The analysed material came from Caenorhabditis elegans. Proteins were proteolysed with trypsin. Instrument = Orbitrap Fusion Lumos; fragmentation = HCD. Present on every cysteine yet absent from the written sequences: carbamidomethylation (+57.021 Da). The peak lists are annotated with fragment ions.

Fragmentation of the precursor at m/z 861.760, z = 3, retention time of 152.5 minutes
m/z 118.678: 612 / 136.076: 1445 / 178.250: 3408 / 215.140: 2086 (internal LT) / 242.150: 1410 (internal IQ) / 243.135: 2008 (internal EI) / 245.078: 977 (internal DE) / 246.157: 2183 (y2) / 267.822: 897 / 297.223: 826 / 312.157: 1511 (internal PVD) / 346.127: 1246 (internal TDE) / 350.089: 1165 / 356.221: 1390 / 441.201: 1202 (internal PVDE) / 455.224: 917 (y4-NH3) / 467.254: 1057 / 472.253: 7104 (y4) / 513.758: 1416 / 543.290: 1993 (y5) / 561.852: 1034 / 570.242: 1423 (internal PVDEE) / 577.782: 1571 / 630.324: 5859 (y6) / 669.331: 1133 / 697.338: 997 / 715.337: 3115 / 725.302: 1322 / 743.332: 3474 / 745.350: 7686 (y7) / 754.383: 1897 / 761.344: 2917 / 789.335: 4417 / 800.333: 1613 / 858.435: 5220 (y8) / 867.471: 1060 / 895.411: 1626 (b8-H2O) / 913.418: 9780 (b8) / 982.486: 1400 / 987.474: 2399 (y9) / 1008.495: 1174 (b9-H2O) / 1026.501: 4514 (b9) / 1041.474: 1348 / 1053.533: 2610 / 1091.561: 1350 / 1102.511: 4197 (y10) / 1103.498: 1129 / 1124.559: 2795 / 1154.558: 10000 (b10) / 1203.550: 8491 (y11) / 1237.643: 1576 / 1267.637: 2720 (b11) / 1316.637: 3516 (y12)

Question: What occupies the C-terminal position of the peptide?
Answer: It is arginine (R).

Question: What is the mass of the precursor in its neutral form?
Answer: 2582.258 Da, calculated as (m/z − 1.00728) × 3.

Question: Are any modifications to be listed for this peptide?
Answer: No modification to report.

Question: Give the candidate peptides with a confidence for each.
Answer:
  IPVDEETEIQILTDEIDSAPEAR	almost certain, 99%

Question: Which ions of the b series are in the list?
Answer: b8, b9, b10 and b11.